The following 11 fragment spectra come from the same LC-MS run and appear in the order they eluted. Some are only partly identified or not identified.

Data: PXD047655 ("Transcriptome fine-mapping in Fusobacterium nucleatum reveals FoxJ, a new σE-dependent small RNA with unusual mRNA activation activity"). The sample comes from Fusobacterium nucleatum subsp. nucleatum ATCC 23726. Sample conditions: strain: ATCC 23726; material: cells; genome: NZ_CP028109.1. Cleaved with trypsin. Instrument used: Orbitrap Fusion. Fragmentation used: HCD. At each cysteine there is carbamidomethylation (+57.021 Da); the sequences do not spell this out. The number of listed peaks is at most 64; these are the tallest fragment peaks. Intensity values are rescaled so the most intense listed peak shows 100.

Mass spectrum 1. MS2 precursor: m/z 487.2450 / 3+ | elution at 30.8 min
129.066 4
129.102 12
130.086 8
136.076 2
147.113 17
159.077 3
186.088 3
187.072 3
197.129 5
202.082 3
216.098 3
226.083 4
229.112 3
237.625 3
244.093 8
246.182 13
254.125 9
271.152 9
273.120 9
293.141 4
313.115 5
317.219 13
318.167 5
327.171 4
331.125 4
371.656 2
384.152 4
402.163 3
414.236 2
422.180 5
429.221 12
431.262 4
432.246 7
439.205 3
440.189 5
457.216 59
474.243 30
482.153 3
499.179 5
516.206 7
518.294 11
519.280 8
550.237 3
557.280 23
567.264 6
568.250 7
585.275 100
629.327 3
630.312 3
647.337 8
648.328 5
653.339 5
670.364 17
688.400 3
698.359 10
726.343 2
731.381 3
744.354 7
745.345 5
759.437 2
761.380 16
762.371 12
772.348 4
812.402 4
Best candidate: NRGEQINESNAVK via the M+1 peak (70%); alternatively NRGEQINESN(deam)AVK (10%); alternatively NRGEQIN(deam)ESNAVK (5%)
Peaks accounted for for the first candidate: [(129.102, "y1-18"), (130.086, "y1-17"), (147.113, "y1"), (159.077, "GE-28 internal"), (186.088, "NA internal"), (187.072, "GE internal"), (202.082, "SN internal"), (216.098, "NE-28 internal"), (226.083, "NE-18 internal"), (229.112, "b4^2+"), (244.093, "NE internal"), (246.182, "y2"), (254.125, "b2-17"), (271.152, "b2"), (273.120, "SNA internal"), (293.141, "b5^2+"), (313.115, "NES-18 internal"), (317.219, "y3"), (331.125, "NES internal"), (402.163, "ESNA internal"), (414.236, "y4-17"), (429.221, "y8-17^2+"), (431.262, "y4"), (439.205, "b4-18"), (440.189, "b4-17"), (457.216, "b4"), (518.294, "y5"), (557.280, "y10-18^2+"), (567.264, "b5-18"), (568.250, "b5-17"), (585.275, "b5"), (629.327, "y6-18"), (630.312, "y6-17"), (647.337, "y6"), (670.364, "a6"), (698.359, "b6"), (744.354, "y7-17"), (761.380, "y7"), (812.402, "b7")]

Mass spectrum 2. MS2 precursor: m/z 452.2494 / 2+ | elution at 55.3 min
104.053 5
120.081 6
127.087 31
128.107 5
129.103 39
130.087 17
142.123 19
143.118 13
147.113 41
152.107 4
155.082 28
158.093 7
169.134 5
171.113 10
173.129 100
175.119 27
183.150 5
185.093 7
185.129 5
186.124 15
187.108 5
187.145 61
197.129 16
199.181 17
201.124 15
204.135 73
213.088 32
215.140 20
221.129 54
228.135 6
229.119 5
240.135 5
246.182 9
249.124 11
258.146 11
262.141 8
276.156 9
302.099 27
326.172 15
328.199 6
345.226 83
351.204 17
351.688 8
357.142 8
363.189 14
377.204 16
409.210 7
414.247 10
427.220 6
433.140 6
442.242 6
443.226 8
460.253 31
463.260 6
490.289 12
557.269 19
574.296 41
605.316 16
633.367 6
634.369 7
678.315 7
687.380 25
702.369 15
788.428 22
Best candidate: SLPDLTEK via the M+1 peak (99%)
Peaks accounted for: [(129.103, "y1-18"), (130.087, "y1-17"), (147.113, "y1"), (173.129, "a2"), (201.124, "b2"), (258.146, "y2-18"), (276.156, "y2"), (326.172, "LPD internal"), (351.688, "y6^2+"), (377.204, "y3"), (427.220, "PDLT internal"), (490.289, "y4"), (605.316, "y5"), (702.369, "y6")]

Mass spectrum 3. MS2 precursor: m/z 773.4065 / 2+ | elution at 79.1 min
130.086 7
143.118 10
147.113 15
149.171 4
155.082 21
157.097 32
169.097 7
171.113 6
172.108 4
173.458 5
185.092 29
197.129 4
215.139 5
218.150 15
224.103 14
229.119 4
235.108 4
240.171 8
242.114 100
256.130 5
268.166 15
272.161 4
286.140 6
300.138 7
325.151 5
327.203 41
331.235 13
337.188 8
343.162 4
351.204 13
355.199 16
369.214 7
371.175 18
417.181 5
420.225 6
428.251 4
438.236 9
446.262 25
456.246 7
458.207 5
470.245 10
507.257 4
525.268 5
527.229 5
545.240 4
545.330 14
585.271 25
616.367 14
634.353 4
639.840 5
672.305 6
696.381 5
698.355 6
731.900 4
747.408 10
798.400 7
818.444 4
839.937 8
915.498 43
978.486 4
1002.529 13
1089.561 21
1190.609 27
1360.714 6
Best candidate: SPGLTSSPAMAVDLAK via the M+1 peak (99%)
Peaks accounted for: [(130.086, "y1-17"), (143.118, "GL-28 internal"), (147.113, "y1"), (155.082, "PG internal"), (157.097, "a2"), (169.097, "PA internal"), (171.113, "GL internal"), (185.092, "b2"), (197.129, "LT-18 internal"), (215.139, "LT internal"), (218.150, "y2"), (224.103, "b3-18"), (229.119, "DL internal"), (242.114, "b3"), (256.130, "SPA internal"), (268.166, "PGL internal"), (272.161, "GLT internal"), (286.140, "AVD internal"), (300.138, "PAM internal"), (327.203, "a4"), (331.235, "y3"), (337.188, "b4-18"), (343.162, "SSPA internal"), (355.199, "b4"), (369.214, "PGLT internal"), (371.175, "PAMA internal"), (417.181, "MAVD internal"), (428.251, "y4-18"), (438.236, "b5-18"), (446.262, "y4"), (456.246, "b5"), (470.245, "PAMAV internal"), (525.268, "b6-18"), (545.330, "y5"), (585.271, "PAMAVD internal"), (616.367, "y6"), (747.408, "y7"), (798.400, "b9"), (818.444, "y8"), (915.498, "y9"), (1002.529, "y10"), (1089.561, "y11"), (1190.609, "y12"), (1360.714, "y14")]

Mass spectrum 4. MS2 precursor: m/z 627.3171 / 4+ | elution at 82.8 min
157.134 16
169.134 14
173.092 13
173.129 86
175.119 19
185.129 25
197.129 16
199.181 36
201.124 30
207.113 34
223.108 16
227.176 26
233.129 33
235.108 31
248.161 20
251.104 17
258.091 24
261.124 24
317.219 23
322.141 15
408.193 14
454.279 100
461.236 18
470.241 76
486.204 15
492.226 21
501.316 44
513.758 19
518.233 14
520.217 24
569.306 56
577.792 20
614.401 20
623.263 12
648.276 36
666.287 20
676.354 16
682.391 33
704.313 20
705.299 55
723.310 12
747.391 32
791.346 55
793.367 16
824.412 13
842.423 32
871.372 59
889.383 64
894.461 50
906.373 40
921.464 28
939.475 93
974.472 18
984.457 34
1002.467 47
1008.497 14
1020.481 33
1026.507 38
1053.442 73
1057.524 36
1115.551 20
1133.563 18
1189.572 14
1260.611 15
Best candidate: EAEAHQGPSIIIAYSPCIN(deam)HGIK (99%)
Peaks accounted for: [(157.134, "IA-28 internal"), (173.092, "a2"), (173.129, "SI-28 internal"), (185.129, "IA internal"), (199.181, "II-28 internal"), (201.124, "SI internal"), (207.113, "AY-28 internal"), (223.108, "YS-28 internal"), (227.176, "II internal"), (235.108, "AY internal"), (251.104, "YS internal"), (258.091, "PC internal"), (317.219, "y3"), (322.141, "AYS internal"), (454.279, "y4"), (470.241, "y8^2+"), (486.204, "PCIN(deam) internal"), (513.758, "y9^2+"), (520.217, "b5-18"), (569.306, "y5"), (623.263, "PCIN(deam)H internal"), (648.276, "b6-18"), (666.287, "b6"), (682.391, "y6"), (705.299, "b7-18"), (723.310, "b7"), (824.412, "b16-17^2+"), (842.423, "y7"), (889.383, "b9-18"), (939.475, "y8"), (1002.467, "b10-18"), (1008.497, "y9-18"), (1020.481, "b10"), (1026.507, "y9"), (1115.551, "b11-18"), (1133.563, "b11"), (1189.572, "y10"), (1260.611, "y11")]

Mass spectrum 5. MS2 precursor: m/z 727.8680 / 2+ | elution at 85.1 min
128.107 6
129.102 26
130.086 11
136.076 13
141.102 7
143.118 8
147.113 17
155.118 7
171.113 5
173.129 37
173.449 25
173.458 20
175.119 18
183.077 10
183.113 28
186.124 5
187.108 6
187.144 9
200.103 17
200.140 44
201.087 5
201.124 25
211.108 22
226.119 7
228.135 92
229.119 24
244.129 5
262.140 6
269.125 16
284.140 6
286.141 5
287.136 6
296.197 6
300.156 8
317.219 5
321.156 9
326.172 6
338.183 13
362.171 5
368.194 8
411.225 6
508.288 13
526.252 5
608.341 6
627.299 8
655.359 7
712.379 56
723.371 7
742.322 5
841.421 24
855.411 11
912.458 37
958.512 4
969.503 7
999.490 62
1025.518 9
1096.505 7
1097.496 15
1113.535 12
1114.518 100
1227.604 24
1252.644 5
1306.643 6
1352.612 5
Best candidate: ININ(deam)SAEGFGIYR (99%)
Peaks accounted for: [(136.076, "imm(Y)"), (143.118, "GI-28 internal"), (171.113, "GI internal"), (175.119, "y1"), (183.077, "AE-18 internal"), (200.140, "a2"), (201.087, "AE internal"), (201.124, "IN(deam)-28 internal"), (211.108, "b2-17"), (228.135, "b2"), (229.119, "IN(deam) internal"), (321.156, "y2-17"), (338.183, "y2"), (508.288, "y4"), (526.252, "b5-17"), (655.359, "y5"), (712.379, "y6"), (841.421, "y7"), (912.458, "y8"), (999.490, "y9"), (1096.505, "y10-18"), (1097.496, "y10-17"), (1114.518, "y10"), (1227.604, "y11")]

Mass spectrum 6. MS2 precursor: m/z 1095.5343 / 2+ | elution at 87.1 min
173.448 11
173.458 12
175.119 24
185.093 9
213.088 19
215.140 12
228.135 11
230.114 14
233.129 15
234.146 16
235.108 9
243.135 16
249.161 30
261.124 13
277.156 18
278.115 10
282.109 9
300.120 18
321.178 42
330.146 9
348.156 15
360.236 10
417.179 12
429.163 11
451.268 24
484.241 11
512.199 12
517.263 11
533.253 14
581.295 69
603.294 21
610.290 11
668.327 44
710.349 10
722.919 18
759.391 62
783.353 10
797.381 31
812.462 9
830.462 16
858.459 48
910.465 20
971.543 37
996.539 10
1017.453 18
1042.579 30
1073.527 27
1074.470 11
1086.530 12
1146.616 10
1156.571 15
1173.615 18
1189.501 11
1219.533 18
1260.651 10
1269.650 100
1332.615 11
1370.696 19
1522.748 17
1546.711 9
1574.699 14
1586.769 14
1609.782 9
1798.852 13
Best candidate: IESTAK(me)DVIAMSFDSPYSSK (85%)
Peaks accounted for: [(185.093, "SP internal"), (215.140, "a2"), (233.129, "PY-28 internal"), (234.146, "y2"), (235.108, "SF internal"), (243.135, "b2"), (261.124, "PY internal"), (282.109, "DSP-18 internal"), (300.120, "DSP internal"), (321.178, "y3"), (330.146, "SPY-18 internal"), (348.156, "SPY internal"), (484.241, "y4"), (581.295, "y5"), (668.327, "y6"), (759.391, "b7"), (783.353, "y7"), (830.462, "a8"), (858.459, "b8"), (971.543, "b9"), (1017.453, "y9"), (1042.579, "b10"), (1086.530, "precursor-18^2+"), (1173.615, "b11"), (1219.533, "y11"), (1260.651, "b12"), (1332.615, "y12"), (1522.748, "b14"), (1546.711, "y14"), (1609.782, "b15")]

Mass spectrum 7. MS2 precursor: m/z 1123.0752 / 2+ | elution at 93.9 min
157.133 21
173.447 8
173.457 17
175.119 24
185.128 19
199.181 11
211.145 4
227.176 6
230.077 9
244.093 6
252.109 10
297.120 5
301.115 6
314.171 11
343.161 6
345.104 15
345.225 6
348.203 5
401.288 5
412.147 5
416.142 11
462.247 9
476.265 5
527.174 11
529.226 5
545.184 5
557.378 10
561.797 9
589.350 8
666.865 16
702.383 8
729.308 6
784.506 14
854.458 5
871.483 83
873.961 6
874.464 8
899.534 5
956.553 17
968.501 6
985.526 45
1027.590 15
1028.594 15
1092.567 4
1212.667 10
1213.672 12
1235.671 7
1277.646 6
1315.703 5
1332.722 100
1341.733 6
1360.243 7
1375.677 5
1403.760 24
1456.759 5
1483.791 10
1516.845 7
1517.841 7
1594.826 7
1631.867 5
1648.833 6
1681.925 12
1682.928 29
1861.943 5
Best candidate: AIEANN(deam)DLAPLHNPANLMGIR (75%); alternatively AIEAN(deam)NDLAPLHNPANLMGIR (25%)
The doubt is over which residue is modified.
Peaks accounted for for the first candidate: [(157.133, "a2"), (175.119, "y1"), (185.128, "b2"), (211.145, "PL internal"), (230.077, "NN(deam) internal"), (252.109, "HN internal"), (301.115, "ANN(deam) internal"), (314.171, "b3"), (345.104, "NN(deam)D internal"), (345.225, "y3"), (348.203, "PLH internal"), (416.142, "ANN(deam)D internal"), (462.247, "PLHN internal"), (476.265, "y4"), (561.797, "y10^2+"), (589.350, "y5"), (666.865, "y12^2+"), (702.383, "y13^2+"), (729.308, "b7"), (854.458, "y8-17"), (871.483, "y8"), (968.501, "y9-17"), (985.526, "y9"), (1235.671, "y11"), (1315.703, "y12-17"), (1332.722, "y12"), (1403.760, "y13"), (1516.845, "y14"), (1517.841, "y14 13C"), (1631.867, "y15")]

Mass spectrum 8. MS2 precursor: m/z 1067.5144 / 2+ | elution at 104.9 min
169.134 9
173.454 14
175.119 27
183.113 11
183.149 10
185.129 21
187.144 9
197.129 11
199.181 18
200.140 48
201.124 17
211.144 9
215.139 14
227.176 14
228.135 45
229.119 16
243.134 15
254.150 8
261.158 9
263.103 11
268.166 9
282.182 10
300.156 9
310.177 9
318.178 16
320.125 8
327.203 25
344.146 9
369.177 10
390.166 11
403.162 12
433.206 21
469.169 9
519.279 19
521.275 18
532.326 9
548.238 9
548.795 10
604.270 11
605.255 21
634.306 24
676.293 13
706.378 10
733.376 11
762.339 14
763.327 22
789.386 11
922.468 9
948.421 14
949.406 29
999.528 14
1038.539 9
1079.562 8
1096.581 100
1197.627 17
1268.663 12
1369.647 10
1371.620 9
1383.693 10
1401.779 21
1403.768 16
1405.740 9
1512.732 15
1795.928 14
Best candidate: NLVQNEGGLFIWSAGN(deam)DGNK (98%)
Peaks accounted for: [(200.140, "a2"), (228.135, "b2"), (261.158, "y2"), (310.177, "b3-17"), (318.178, "y3"), (327.203, "b3"), (433.206, "y4"), (548.238, "y5"), (605.255, "y6"), (676.293, "y7"), (763.327, "y8"), (949.406, "y9")]

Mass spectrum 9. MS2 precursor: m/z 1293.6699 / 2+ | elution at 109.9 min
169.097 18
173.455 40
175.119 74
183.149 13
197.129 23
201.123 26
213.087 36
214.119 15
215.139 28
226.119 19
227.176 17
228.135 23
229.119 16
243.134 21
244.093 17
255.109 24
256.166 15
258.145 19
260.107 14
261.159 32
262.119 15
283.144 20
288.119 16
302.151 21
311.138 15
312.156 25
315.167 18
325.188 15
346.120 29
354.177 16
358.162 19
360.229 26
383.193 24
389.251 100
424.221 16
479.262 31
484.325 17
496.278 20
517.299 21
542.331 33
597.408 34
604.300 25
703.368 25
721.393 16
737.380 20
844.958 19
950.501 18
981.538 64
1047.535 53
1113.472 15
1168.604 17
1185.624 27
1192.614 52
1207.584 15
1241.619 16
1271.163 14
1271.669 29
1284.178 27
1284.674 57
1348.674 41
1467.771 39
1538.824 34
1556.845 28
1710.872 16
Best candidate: VTNPIGHRGDALISSLGMYVDTLR via the M+1 peak (90%)
Peaks accounted for: [(175.119, "y1"), (201.123, "b2"), (244.093, "GDA internal"), (258.145, "SLG internal"), (302.151, "LGM internal"), (315.167, "b3"), (325.188, "NPI internal"), (389.251, "y3"), (844.958, "b17^2+"), (1047.535, "b10"), (1241.619, "y11"), (1284.178, "precursor-18^2+"), (1284.674, "precursor-17^2+"), (1538.824, "y14"), (1710.872, "y16")]

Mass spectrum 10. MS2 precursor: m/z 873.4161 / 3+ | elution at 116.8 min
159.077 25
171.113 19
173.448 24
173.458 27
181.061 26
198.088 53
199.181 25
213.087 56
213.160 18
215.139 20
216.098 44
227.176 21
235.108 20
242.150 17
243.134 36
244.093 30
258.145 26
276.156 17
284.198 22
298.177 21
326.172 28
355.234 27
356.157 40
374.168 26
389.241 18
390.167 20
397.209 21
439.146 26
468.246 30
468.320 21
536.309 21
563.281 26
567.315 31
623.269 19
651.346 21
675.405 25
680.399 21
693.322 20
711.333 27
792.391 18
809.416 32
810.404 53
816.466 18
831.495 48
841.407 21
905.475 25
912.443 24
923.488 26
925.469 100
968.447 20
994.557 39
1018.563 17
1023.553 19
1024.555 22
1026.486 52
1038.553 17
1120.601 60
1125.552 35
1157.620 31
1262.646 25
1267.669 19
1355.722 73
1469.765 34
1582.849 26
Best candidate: SANTIDFM(ox)TATWSHLPYEFLEK via the M+1 peak (90%)
Peaks accounted for: [(159.077, "b2"), (258.145, "y2-18"), (276.156, "y2"), (356.157, "b4-18"), (374.168, "b4"), (389.241, "y3"), (390.167, "PYE internal"), (536.309, "y4"), (810.404, "y6-18"), (925.469, "y7"), (1038.553, "y8"), (1262.646, "y10")]

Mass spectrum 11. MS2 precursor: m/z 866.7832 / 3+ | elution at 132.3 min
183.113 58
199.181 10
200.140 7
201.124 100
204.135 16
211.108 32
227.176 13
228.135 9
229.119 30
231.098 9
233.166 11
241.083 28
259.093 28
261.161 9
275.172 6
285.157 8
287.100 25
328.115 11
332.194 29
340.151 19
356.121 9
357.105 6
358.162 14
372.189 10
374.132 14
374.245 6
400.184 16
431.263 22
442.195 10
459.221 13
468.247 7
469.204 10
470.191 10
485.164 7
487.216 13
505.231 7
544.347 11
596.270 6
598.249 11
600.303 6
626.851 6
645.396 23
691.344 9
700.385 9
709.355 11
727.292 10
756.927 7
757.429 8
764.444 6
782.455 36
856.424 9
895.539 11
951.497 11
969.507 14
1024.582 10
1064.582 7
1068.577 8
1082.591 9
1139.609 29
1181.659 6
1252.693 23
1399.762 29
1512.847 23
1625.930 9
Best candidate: EVEESN(deam)GNIILFIDEIHTIVGAGK (45%); alternatively EVEESNGN(deam)IILFIDEIHTIVGAGK (35%); alternatively EVEESNGNIILFIDEIHTIVGAGK via the M+1 peak (5%)
Either deamidation, or the instrument picked a heavier isotope.
Peaks accounted for for the first candidate: [(199.181, "II-28 internal"), (200.140, "NI-28 internal"), (201.124, "a2"), (204.135, "y2"), (211.108, "b2-18"), (227.176, "II internal"), (228.135, "NI internal"), (229.119, "b2"), (231.098, "EE-28 internal"), (233.166, "LF-28 internal"), (241.083, "EE-18 internal"), (259.093, "EE internal"), (261.161, "LF internal"), (275.172, "y3"), (285.157, "GNI internal"), (287.100, "N(deam)GN internal"), (332.194, "y4"), (340.151, "b3-18"), (358.162, "b3"), (374.132, "SN(deam)GN internal"), (374.245, "ILF internal"), (400.184, "N(deam)GNI internal"), (431.263, "y5"), (505.231, "FIDE internal"), (544.347, "y6"), (626.851, "y12^2+"), (645.396, "y7"), (700.385, "y13^2+"), (756.927, "y14^2+"), (757.429, "y14^2+ 13C"), (764.444, "y8-18"), (782.455, "y8"), (895.539, "y9"), (1024.582, "y10"), (1139.609, "y11"), (1252.693, "y12"), (1399.762, "y13"), (1512.847, "y14"), (1625.930, "y15")]